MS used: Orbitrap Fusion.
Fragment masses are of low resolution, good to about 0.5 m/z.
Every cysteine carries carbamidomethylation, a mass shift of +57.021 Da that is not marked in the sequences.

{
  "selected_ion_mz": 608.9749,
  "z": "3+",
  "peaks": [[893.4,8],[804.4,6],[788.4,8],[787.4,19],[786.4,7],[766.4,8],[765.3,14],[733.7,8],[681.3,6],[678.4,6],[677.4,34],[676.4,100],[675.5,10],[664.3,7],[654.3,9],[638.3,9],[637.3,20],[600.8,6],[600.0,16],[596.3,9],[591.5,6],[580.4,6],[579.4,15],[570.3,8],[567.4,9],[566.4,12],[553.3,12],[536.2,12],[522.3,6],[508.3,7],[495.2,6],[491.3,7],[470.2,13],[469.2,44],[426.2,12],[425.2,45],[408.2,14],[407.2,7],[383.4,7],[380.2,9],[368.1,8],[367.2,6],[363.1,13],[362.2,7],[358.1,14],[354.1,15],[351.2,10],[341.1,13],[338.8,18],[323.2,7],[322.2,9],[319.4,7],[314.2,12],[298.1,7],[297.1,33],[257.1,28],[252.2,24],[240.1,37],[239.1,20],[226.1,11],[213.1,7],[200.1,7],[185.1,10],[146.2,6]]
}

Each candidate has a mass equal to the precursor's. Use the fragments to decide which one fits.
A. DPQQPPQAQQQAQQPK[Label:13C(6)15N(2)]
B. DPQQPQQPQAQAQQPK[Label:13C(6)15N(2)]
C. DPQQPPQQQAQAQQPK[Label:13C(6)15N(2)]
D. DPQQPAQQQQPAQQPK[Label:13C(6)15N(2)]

The answer is DPQQPAQQQQPAQQPK[Label:13C(6)15N(2)], option D. Matched ions (b and y): 10 for A, 10 for B, 10 for C and 15 for D.

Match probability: 99%
Fragment matches: 252.2 = y2, 380.2 = y3, 508.3 = y4, 579.4 = y5, 676.4 = y6, 338.8 = y6^2+, 804.4 = y7, 213.1 = b2, 341.1 = b3, 469.2 = b4, 637.3 = b6, 765.3 = b7, 893.4 = b8, 362.2 = y3-H2O, 491.3 = y4-NH3, 786.4 = y7-H2O, 185.1 = a2, 566.4 = b10-H2O^2+ or b5, 787.4 = b14^2+ or y7-NH3, 470.2 = b4 13C, 580.4 = y5 13C, 638.3 = b6 13C, 677.4 = y6 13C, 766.4 = b7 13C